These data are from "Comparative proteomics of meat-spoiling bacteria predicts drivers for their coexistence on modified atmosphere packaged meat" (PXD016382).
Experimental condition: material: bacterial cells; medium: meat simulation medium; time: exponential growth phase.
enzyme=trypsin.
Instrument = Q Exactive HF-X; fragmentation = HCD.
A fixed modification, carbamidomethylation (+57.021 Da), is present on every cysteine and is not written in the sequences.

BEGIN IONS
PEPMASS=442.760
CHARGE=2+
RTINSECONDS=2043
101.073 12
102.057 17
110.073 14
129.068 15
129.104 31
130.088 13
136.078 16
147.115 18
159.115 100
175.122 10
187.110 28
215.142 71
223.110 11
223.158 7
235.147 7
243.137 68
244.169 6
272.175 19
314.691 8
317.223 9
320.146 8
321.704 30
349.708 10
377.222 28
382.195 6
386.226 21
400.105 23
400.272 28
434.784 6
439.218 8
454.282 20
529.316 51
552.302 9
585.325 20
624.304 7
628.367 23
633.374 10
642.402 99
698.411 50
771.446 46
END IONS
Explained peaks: y1 (147.115) | y3 (317.223) | y4 (454.282) | y5 (585.325) | y6 (698.411) | y6^2+ (349.708) | b2 (187.110) | y1-18 (129.104) | y1-17 (130.088) | a2 (159.115) | internal LMH (382.195) | internal LMHG (439.218) | imm. H (110.073)
Best match: SVLMHGLK
Confidence: firm, 99%
Lower-ranked matches: none
Modifications: none
Theoretical neutral mass: 883.4950 Da
Matched intensity: 33%
Order not shown by the fragments: S1-V2, G6-L7